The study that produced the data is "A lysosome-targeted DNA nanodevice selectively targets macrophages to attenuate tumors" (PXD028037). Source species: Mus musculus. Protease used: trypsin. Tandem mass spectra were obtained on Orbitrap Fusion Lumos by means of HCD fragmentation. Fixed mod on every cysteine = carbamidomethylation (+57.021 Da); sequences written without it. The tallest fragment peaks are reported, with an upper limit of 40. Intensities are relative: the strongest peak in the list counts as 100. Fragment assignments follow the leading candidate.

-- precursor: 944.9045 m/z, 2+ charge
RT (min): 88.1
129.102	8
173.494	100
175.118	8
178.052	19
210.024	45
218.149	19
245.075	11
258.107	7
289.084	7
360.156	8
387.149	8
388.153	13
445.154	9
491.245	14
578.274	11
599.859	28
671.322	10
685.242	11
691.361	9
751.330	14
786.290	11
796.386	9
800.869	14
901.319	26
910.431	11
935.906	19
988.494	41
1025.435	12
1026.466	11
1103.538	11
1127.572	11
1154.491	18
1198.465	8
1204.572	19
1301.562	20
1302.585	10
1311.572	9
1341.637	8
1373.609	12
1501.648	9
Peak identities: 218.149 -> y2, 491.245 -> y5, 578.274 -> y6, 691.361 -> y7, 988.494 -> y10, 1103.538 -> y11, 1204.572 -> y12, 1341.637 -> y13, 671.322 -> y13^2, 1501.648 -> y14, 751.330 -> y14^2, 800.869 -> y15^2, 289.084 -> b2, 388.153 -> b3, 685.242 -> b5, 786.290 -> b6, 901.319 -> b7, 1198.465 -> b10, 129.102 -> y1-H2O, 360.156 -> a3, 935.906 -> precursor-H2O^2, 258.107 -> internal GEA
ID: [Acetyl]-MDVCHTDPAELSSGEAK, secure
Error: -1.8 ppm; Share of listed intensity explained: 46%; Bonds covered: 10 of 16; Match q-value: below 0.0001; Taxon: Mus musculus; Precursor neutral mass: 1887.794 Da